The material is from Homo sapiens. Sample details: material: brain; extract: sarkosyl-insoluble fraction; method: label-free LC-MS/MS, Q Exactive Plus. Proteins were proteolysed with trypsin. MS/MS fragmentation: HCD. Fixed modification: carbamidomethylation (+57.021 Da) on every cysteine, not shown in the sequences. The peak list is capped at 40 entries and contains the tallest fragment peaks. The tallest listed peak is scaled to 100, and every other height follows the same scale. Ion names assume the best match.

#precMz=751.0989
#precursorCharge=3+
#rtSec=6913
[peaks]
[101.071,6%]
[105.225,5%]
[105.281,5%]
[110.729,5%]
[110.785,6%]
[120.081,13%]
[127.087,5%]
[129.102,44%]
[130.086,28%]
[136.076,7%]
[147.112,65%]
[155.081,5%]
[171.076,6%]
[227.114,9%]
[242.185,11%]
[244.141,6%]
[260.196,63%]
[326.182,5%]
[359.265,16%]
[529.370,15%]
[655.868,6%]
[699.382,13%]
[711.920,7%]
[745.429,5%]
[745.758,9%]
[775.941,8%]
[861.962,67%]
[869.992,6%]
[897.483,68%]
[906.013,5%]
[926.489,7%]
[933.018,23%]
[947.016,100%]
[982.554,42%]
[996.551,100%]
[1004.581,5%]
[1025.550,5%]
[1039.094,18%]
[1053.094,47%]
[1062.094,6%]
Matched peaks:
- 147.11: y1
- 260.20: y2
- 359.27: y3
- 529.37: y5
- 869.99: y16++
- 1004.58: y19++
- 244.14: b2
- 699.38: b7
- 775.94: b14++
- 861.96: b16++
- 897.48: b17++
- 947.02: b18++
- 996.55: b19++
- 1053.09: b20++
- 129.10: y1-H2O
- 130.09: y1-NH3
- 242.19: y2-H2O
- 227.11: b2-NH3
- 326.18: b3-NH3
- 745.43: precursor-NH3+++
- 101.07: Imm-Q
- 745.76: precursor-NH3+++ M+1
Candidate: SRVVAGEVQVQRLQGDAVVLK (almost certain, 99%)
Mods: none | Elemental formula: C97H171N31O30 | Monoisotopic mass: 2250.2808 Da | Share of listed intensity explained: 80% | Bonds covered: 9 of 20 | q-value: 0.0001 | Protein: Immunoglobulin superfamily member 8 (IGSF8, Q969P0) | Position in protein: 93-113 | Species: Homo sapiens | Order not shown by the fragments: S1-R2, V3-A5, G6-E7, V8-Q14, G15-D16